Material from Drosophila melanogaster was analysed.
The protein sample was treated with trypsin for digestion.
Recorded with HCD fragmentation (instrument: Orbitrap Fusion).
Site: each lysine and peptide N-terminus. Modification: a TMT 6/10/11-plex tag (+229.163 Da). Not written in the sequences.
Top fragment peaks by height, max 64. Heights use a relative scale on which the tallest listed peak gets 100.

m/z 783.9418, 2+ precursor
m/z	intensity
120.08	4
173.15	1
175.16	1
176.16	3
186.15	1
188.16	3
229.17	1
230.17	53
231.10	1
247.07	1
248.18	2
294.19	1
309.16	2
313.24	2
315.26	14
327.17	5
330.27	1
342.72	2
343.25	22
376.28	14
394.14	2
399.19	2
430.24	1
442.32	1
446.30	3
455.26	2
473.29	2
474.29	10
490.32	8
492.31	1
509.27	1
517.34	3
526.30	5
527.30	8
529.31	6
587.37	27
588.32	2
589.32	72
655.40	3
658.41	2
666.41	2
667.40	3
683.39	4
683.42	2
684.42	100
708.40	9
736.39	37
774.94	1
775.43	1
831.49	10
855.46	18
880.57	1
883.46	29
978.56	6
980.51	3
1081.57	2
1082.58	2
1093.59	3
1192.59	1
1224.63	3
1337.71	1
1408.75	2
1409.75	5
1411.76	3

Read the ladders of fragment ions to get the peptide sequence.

Neutral mass 1565.869 Da (precursor m/z 783.9418, 2+).

y series from the C-terminal end, starting value H2O + H+ (19.018):
y1 376.28: +357.26 = K(+229.16)
y2 490.32: +114.04 = N
y3 587.37: +97.05 = P
y4 684.42: +97.05 = P
y5 831.49: +147.07 = F
y6 978.56: +147.07 = F
y7 1093.59: +115.03 = D
y8 1224.63: +131.04 = M
Remainder from the last y ion to MH+: 342.25 = L/I with the terminal +229.16

Start at 1.007 (a proton) and follow the b series from the N-terminus:
b1 343.25: +342.24 = L/I with the terminal +229.16
b2 474.29: +131.04 = M
b3 589.32: +115.03 = D
b4 736.39: +147.07 = F
b5 883.46: +147.07 = F
b6 980.51: +97.05 = P
Going from the last b ion to the whole peptide (MH+ minus water): 568.36 = a gap, left open

The peptide that matches is LMDFFPPNK, with a calculated mass of 1565.868 Da. These steps cannot tell L from I.

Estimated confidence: 99%
Fragment assignments:
376.28  y(1)
490.32  y(2)
587.37  y(3)
684.42  y(4)
342.72  y(4)(2+)
831.49  y(5)
978.56  y(6)
1093.59  y(7)
1224.63  y(8)
343.25  b(1)
474.29  b(2)
589.32  b(3)
736.39  b(4)
883.46  b(5)
980.51  b(6)
473.29  y(2)-17
666.41  y(4)-18
667.40  y(4)-17
315.26  a(1)
446.30  a(2)
708.40  a(4)
855.46  a(5)
774.94  precursor-18(2+)
775.43  precursor-17(2+)
247.07  internal MD
309.16  internal PPN
394.14  internal MDF
120.08  immonium F
230.17  tag ion